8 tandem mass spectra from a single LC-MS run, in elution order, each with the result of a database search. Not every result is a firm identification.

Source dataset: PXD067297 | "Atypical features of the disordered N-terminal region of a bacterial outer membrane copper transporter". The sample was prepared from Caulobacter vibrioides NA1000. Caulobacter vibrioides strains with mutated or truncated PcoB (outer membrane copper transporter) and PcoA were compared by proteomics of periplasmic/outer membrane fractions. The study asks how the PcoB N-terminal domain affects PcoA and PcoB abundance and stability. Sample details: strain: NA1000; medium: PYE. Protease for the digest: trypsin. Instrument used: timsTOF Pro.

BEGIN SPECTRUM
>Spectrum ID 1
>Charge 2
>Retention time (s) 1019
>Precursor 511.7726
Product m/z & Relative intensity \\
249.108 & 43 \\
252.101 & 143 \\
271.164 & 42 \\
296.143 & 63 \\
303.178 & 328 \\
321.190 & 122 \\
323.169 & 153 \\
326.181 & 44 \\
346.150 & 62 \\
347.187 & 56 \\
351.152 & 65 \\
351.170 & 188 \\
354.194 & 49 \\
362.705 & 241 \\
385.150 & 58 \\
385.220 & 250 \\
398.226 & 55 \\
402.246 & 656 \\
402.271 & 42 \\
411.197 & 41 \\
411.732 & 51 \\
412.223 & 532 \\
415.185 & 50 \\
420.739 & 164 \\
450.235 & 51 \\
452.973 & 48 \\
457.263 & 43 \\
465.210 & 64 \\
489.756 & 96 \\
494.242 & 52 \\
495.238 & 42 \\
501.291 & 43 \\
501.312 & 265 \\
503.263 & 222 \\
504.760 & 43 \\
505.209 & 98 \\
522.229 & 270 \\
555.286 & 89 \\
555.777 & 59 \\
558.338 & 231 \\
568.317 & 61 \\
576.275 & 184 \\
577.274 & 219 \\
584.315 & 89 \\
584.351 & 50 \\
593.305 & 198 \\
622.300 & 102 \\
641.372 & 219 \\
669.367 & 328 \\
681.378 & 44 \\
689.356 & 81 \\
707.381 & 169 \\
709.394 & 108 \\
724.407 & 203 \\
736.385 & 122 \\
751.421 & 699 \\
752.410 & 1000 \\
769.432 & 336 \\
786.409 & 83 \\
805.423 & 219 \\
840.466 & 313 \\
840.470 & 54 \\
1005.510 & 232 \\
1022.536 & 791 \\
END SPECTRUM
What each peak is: -
Peptide matches: unassigned

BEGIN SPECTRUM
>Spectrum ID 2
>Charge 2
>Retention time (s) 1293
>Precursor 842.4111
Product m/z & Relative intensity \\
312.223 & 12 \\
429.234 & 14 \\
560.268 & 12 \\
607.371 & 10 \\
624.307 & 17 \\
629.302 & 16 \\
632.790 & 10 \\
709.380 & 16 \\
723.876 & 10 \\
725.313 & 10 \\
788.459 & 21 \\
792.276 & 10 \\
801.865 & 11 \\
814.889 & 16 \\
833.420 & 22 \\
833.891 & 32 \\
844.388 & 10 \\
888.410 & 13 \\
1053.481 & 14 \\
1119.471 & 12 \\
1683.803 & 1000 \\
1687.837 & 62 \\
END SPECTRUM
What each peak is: -
Peptide matches: no confident match

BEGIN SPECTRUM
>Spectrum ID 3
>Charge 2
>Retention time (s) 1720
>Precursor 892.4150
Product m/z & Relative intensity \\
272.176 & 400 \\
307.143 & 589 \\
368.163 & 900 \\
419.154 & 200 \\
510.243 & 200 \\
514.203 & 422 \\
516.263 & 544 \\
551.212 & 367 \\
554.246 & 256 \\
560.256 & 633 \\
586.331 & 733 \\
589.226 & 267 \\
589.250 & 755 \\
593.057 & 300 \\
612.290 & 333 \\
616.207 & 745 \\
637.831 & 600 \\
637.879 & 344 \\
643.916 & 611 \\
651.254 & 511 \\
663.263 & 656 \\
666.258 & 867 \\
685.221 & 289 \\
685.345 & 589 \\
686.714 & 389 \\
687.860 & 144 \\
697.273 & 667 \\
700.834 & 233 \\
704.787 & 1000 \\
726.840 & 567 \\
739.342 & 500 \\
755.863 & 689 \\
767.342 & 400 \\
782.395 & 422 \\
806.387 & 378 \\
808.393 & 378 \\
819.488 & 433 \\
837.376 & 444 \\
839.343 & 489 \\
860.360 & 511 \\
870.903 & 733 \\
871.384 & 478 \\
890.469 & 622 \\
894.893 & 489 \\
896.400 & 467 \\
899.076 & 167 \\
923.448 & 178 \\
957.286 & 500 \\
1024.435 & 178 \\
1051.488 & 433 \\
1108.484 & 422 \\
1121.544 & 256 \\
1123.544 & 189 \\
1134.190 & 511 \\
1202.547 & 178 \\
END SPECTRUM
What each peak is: -
Peptide matches: unknown

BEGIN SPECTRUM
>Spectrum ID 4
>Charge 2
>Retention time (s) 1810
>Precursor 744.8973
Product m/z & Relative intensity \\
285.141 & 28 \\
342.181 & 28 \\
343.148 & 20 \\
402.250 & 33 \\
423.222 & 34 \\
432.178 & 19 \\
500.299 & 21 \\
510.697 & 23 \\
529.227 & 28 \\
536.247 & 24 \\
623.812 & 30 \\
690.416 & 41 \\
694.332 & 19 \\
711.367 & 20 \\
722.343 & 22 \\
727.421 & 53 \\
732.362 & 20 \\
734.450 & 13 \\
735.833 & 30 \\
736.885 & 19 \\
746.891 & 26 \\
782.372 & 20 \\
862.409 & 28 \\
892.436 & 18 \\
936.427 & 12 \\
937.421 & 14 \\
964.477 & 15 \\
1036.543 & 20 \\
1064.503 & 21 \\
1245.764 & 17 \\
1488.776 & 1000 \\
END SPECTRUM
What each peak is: -
Peptide matches: no confident match

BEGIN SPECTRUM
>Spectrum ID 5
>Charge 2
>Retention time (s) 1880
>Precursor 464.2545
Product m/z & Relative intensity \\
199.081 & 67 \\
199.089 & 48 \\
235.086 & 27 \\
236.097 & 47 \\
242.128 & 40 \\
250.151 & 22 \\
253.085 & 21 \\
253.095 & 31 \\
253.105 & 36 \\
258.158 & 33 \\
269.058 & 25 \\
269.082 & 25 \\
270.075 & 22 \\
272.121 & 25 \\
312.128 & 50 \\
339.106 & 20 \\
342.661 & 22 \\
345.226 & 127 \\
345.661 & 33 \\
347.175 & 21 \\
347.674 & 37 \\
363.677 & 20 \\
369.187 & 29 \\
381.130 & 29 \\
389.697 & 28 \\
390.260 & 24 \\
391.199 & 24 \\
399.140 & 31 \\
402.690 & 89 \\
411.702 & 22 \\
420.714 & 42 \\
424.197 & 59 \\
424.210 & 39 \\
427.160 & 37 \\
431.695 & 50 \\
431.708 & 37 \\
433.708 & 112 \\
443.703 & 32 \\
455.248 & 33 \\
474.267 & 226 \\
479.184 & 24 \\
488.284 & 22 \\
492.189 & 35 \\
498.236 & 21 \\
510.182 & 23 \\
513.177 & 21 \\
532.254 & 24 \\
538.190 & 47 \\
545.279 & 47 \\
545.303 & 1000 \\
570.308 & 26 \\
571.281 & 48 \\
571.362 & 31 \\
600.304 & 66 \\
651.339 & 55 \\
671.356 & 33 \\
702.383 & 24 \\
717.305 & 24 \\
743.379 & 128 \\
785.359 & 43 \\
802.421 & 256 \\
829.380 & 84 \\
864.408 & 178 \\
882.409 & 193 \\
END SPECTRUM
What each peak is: -
Peptide matches: not identified

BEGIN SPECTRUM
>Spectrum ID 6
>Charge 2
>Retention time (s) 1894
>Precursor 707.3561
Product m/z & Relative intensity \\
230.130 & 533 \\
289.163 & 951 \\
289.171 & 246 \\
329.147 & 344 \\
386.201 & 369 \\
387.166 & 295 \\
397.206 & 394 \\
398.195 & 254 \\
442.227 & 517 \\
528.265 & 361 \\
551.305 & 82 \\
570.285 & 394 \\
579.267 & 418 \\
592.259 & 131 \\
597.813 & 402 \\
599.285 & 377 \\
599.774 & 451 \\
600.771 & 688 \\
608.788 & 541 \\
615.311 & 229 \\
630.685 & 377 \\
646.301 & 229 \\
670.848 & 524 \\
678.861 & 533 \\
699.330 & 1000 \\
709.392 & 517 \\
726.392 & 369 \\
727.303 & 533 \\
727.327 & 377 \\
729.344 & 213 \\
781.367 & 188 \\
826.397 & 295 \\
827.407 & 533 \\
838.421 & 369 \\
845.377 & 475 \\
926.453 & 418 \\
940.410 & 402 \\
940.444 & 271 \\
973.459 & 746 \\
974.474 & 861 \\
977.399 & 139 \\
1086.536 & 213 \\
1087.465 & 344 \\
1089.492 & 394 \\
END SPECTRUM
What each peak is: 397.21: y3 | 615.31: y5 | 329.15: b4 | 442.23: b5 | 570.29: b7 | 699.33: y6-NH3
Peptide matches:
#1 GAEALGAQTFAYSK - moderate, 65%

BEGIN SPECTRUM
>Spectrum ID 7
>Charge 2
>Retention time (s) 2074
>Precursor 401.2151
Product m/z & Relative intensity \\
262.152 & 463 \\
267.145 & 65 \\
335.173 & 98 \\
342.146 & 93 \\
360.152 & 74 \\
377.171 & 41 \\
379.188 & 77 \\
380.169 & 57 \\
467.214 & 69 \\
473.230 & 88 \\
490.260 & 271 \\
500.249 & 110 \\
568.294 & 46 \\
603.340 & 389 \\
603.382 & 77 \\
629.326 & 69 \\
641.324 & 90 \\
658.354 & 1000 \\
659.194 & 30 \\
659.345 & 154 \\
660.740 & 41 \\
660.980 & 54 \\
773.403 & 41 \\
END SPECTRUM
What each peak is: -
Peptide matches: none found

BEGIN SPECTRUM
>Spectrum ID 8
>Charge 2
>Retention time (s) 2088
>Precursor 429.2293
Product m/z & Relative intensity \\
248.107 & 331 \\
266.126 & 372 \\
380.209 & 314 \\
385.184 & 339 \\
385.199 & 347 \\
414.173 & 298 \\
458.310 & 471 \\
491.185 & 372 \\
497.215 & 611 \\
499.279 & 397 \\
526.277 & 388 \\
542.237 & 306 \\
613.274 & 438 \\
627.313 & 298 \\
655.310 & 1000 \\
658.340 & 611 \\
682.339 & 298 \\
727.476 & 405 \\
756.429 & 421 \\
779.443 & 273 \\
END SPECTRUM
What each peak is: -
Peptide matches: no peptide assigned